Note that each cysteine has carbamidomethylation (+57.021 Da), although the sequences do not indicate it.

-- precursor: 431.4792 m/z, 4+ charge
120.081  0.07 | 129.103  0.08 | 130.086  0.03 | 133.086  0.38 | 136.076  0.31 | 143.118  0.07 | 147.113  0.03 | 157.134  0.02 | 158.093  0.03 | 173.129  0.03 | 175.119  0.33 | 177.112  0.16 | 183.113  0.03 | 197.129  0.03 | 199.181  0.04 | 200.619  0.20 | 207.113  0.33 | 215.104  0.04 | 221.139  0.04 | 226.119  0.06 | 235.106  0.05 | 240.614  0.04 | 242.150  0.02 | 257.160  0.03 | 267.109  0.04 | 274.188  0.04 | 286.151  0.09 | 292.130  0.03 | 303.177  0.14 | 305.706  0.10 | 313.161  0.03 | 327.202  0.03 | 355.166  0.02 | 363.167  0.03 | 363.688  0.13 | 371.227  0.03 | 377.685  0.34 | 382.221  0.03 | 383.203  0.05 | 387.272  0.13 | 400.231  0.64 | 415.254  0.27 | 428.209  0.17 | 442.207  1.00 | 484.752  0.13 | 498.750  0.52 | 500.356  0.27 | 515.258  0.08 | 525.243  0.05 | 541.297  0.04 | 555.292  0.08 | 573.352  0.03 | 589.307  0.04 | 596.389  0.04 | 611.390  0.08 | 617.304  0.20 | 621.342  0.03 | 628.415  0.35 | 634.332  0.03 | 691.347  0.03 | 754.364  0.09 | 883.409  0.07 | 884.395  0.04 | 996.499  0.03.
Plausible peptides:
1. SRFPEHELIVDPQR (very strong)
Mods: none | Chemical formula: C76H119N23O23 | Calculated monoisotopic mass: 1721.8849 Da | Mass error: +1.6 ppm | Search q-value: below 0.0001 | Taxon: Mus musculus | Order not shown by the fragments: S1-E5
Fragment matches: {"175.119": "y1", "303.177": "y2", "400.231": "y3", "200.619": "y3 2+", "515.258": "y4", "617.304": "b5", "754.364": "b6", "377.685": "b6 2+", "883.409": "b7", "442.207": "b7 2+", "996.499": "b8", "498.750": "b8 2+", "555.292": "b9 2+", "158.093": "y1-NH3", "286.151": "y2-NH3", "382.221": "y3-H2O", "383.203": "y3-NH3", "589.307": "a5", "215.104": "internal VD", "226.119": "internal PQ", "267.109": "internal EH", "120.081": "immonium F"}

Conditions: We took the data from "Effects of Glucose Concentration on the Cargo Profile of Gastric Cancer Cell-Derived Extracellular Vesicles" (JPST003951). Biological source: Mus musculus. Sample conditions: strain: GAN-KP gastric cancer cells; material: extracellular vesicles from conditioned medium. Protein digestion was performed with trypsin. Instrument: Q Exactive.